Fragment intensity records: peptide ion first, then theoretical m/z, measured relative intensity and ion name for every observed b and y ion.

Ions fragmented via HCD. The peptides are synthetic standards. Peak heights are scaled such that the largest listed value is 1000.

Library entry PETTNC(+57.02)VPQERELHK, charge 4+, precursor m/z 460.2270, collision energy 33
  147.113|90 y1+
  227.103|60 b2+
  284.172|40 y2+
  328.150|60 b3+
  346.189|20 y8+++
  397.256|20 y3+
  429.198|70 b4+
  470.254|30 y7++
  518.780|1000 y8++
  543.241|90 b5+
  568.315|40 y9++
  648.330|20 y10++
  682.399|20 y5+
  703.272|80 b6+
  811.442|40 y6+
  939.501|30 y7+
  1036.553|20 y8+

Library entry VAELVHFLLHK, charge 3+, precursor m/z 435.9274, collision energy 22
  147.113|20 y1+
  171.113|180 b2+
  284.172|10 y2+
  300.155|20 b3+
  397.737|40 y6++
  413.239|10 b4+
  447.271|50 y7++
  503.813|80 y8++
  510.340|10 y4+
  568.335|690 y9++
  603.853|1000 y10++
  657.408|30 y5+
  794.467|40 y6+
  893.536|10 y7+

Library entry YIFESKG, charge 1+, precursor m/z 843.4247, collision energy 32
  204.134|340 y2+
  277.155|1000 b2+
  291.166|700 y3+
  420.209|350 y4+
  424.223|320 b3+
  553.266|150 b4+
  567.277|610 y5+

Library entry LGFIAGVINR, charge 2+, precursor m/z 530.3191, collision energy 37
  171.113|90 b2+
  175.119|120 y1+
  289.162|40 y2+
  318.181|290 b3+
  402.246|90 y3+
  501.314|50 y4+
  558.336|560 y5+
  629.373|1000 y6+
  742.457|310 y7+
  889.525|60 y8+
  946.547|170 y9+

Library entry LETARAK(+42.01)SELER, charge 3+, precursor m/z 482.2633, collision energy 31
  175.119|80 y1+
  243.134|90 b2+
  417.246|30 y3+
  515.786|20 y8++
  546.288|20 y4+
  551.304|100 y9++
  601.828|1000 y10++
  633.320|40 y5+
  666.349|520 y11++
  874.463|30 y7+
  1028.537|40 b9+

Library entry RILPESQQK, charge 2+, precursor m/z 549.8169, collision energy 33
  147.113|340 y1+
  240.668|50 b4++
  270.192|110 b2+
  275.171|190 y2+
  305.190|80 b5++
  348.706|60 b6++
  383.277|1000 b3+
  403.230|30 y3+
  412.735|10 b7++
  476.764|30 b8++
  480.329|30 b4+
  490.262|180 y4+
  609.372|750 b5+
  619.305|20 y5+
  696.404|370 b6+
  716.357|200 y6+
  824.462|540 b7+
  829.441|40 y7+
  942.525|20 y8+
  952.521|210 b8+

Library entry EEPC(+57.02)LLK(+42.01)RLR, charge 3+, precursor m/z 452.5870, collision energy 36
  175.119|180 y1+
  259.092|40 b2+
  288.203|40 y2+
  307.708|30 y4++
  364.250|110 y5++
  420.793|320 y6++
  500.808|850 y7++
  549.334|1000 y8++
  613.856|10 y9++
  614.410|30 y4+
  727.494|10 y5+
  840.578|30 y6+

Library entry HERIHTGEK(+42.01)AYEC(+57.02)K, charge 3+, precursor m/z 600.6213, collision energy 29
  147.113|110 y1+
  267.109|20 b2+
  307.143|280 y2+
  337.180|110 b5++
  387.704|50 b6++
  416.215|50 b7++
  436.186|20 y3+
  480.736|80 b8++
  564.255|70 y9++
  565.789|200 b9++
  599.249|70 y4+
  601.307|1000 b10++
  670.286|110 y5+
  673.353|160 b5+
  682.839|150 b11++
  747.360|380 b12++
  767.378|70 y12++
  827.376|90 b13++
  831.899|150 y13++
  840.392|50 y6+
  960.465|20 b8+
  1026.456|80 y8+
  1127.504|60 y9+

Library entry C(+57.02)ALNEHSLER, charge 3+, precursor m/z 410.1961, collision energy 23
  175.119|30 y1+
  232.075|150 b2+
  304.162|20 y2+
  321.172|80 y5++
  345.159|30 b3+
  363.155|60 b6++
  385.693|60 y6++
  406.671|20 b7++
  417.246|50 y3+
  442.715|410 y7++
  499.257|1000 y8++
  504.278|220 y4+
  534.775|420 y9++
  588.245|20 b5+
  641.337|60 y5+
  770.379|30 y6+
  884.422|20 y7+

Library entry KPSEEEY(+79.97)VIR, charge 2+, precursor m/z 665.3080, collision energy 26
  175.119|200 y1+
  226.155|780 b2+
  288.203|30 y2+
  313.187|10 b3+
  387.271|10 y3+
  442.230|80 b4+
  552.734|20 y8++
  571.272|60 b5+
  601.260|1000 y9++
  630.301|90 y4+
  700.315|60 b6+
  759.344|90 y5+
  888.386|90 y6+
  943.344|20 b7+
  1017.429|90 y7+
  1042.413|60 b8+
  1104.461|830 y8+
  1155.497|120 b9+
  1201.514|450 y9+